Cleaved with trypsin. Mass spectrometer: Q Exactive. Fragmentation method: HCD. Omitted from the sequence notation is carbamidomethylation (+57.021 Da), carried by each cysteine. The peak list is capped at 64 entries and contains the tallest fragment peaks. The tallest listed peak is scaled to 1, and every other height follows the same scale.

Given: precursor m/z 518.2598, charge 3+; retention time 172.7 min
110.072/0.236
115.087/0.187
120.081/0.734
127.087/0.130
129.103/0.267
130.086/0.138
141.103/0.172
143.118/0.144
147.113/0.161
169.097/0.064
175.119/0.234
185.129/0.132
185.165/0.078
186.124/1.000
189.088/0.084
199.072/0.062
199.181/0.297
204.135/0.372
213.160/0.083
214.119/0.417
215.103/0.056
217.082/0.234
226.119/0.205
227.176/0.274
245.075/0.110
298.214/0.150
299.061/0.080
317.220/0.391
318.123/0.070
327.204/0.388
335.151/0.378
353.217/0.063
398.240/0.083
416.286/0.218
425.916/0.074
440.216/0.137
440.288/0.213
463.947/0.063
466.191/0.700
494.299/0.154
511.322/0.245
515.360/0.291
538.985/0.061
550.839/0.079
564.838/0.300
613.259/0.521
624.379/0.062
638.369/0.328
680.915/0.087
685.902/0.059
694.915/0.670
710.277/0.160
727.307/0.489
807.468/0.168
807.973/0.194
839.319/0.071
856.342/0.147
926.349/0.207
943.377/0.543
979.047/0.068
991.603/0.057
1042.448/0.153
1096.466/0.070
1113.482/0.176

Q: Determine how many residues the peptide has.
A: A total of 13 residues.

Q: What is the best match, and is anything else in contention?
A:
- NVLLAVSENFMCR (99%)

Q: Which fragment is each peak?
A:
mz,ion
120.081,immonium F
175.119,y1
185.129,LA internal
185.165,VL-CO internal
186.124,a2
189.088,SE-CO internal
199.072,SE-H2O internal
199.181,LL-CO internal
213.160,VL internal
214.119,b2
217.082,SE internal
227.176,LL internal
298.214,LLA internal
318.123,y2-NH3
327.204,b3
335.151,y2
440.288,b4
466.191,y3
494.299,b5-NH3
511.322,b5
613.259,y4
710.277,y5-NH3
727.307,y5
839.319,y6-NH3
856.342,y6
926.349,y7-NH3
943.377,y7
1042.448,y8
1096.466,y9-NH3
1113.482,y9
Another precursor seems to contribute: TRILVTHGIHFLPQVDEIVVLGK (5+), giving y1 147.113, y2 204.135, y3 317.220, y4 416.286, y5 515.360, b9 991.603